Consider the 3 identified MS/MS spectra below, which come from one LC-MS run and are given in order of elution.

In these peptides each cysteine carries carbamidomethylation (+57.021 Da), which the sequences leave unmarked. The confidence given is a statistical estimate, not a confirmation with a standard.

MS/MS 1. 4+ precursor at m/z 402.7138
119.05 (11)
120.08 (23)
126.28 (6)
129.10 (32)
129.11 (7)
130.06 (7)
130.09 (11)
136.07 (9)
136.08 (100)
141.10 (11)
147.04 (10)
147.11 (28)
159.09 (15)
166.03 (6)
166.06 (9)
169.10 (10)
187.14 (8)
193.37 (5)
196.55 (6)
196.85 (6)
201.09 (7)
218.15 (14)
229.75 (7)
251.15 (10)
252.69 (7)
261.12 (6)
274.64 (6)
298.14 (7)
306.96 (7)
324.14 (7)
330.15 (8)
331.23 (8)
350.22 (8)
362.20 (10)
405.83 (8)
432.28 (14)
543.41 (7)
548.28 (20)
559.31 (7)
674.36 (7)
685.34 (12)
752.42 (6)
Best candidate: YPAELHLVHWNTK
Estimated confidence: 0.90
Peak annotations:
147.11	y(1)
362.20	y(3)
548.28	y(4)
274.64	y(4) 2+
685.34	y(5)
674.36	y(11) 2+
261.12	b(2)
129.10	y(1)-H2O
130.09	y(1)-NH3
141.10	internal PA-CO
169.10	internal PA
201.09	internal AE
251.15	internal LH
298.14	internal PAE
324.14	internal HW
350.22	internal HLV
136.08	immonium Y
159.09	immonium W

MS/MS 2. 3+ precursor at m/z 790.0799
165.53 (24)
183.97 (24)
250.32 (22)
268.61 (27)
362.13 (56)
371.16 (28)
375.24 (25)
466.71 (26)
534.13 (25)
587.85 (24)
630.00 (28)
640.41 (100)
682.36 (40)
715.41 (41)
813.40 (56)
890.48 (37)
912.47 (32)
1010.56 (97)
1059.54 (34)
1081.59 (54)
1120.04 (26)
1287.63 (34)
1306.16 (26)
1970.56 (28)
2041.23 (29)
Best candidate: RVIISAPSADAPMFVMGVNHQK
Estimated confidence: 0.90
Peak annotations:
682.36	y(6)
813.40	y(7)
912.47	y(8)
1059.54	y(9)
1287.63	y(11)
640.41	b(6)
1010.56	b(10)
1081.59	b(11)
371.16	internal PSAD

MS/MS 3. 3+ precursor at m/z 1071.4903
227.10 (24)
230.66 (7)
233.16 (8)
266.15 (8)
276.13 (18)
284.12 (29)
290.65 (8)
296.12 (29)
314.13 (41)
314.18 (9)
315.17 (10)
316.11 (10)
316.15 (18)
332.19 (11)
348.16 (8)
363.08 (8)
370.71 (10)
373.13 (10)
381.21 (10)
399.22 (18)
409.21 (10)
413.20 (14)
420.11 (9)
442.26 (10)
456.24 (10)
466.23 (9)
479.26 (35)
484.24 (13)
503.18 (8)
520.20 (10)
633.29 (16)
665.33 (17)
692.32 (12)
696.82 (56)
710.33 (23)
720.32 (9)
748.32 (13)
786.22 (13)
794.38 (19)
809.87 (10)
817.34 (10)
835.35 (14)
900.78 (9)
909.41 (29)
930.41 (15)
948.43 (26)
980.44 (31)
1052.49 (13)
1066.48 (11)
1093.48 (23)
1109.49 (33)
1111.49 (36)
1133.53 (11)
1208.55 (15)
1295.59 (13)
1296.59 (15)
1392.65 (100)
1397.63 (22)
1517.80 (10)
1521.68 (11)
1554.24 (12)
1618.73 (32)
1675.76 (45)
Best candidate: SDLFQEDLYPDTIGPEPSVEADEWFQGK
Estimated confidence: 0.99
Peak annotations:
332.19	y(3)
479.26	y(4)
665.33	y(5)
794.38	y(6)
909.41	y(7)
980.44	y(8)
1109.49	y(9)
1295.59	y(11)
1392.65	y(12)
696.82	y(12) 2+
1521.68	y(13)
1618.73	y(14)
809.87	y(14) 2+
1675.76	y(15)
316.15	b(3)
720.32	b(6)
835.35	b(7)
948.43	b(8)
1111.49	b(9)
1208.55	b(10)
314.18	y(3)-H2O
315.17	y(3)-NH3
817.34	b(7)-H2O
930.41	b(8)-H2O
1093.48	b(9)-H2O
692.32	a(6)
227.10	internal PE
276.13	internal FQ
284.12	internal GPE
296.12	internal PDT-H2O
314.13	internal PDT
316.11	internal EAD
373.13	internal QED
413.20	internal EPSV
484.24	internal PDTIG
520.20	internal FQED
1296.59	y(11) 13C

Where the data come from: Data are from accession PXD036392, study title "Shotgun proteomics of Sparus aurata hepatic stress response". The sample was sourced from Sparus aurata. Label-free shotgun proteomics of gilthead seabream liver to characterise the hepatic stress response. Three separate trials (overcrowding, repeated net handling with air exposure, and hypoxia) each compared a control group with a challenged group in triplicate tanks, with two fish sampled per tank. Recorded for this sample: material: liver; trial: overcrowding; time: 54 days. Proteins were digested with trypsin. Source instrument: Q Exactive.